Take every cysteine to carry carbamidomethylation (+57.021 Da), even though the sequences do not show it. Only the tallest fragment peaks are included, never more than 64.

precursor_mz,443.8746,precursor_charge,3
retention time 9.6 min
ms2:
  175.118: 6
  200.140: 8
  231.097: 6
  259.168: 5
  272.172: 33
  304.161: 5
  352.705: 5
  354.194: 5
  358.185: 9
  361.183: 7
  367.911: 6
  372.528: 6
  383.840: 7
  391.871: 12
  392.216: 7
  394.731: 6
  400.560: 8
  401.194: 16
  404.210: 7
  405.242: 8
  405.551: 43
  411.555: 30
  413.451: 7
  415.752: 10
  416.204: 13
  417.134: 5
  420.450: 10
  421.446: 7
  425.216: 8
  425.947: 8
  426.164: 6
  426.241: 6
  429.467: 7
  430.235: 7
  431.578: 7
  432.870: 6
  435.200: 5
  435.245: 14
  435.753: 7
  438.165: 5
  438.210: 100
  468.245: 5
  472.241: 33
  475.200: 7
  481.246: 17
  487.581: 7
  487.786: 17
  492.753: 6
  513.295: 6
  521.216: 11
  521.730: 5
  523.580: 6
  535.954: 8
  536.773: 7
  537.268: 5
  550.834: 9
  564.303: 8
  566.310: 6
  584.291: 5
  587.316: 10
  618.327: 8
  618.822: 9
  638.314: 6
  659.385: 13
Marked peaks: nothing assigned
Possible sequences: none found
Observed mass: 1328.602 Da

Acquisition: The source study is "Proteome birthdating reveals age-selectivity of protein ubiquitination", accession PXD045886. Organism of origin: Homo sapiens. Sample conditions: treatment: vehicle (DMSO). Proteins were cut into peptides with trypsin. Instrument and fragmentation method: Orbitrap Fusion Lumos, HCD.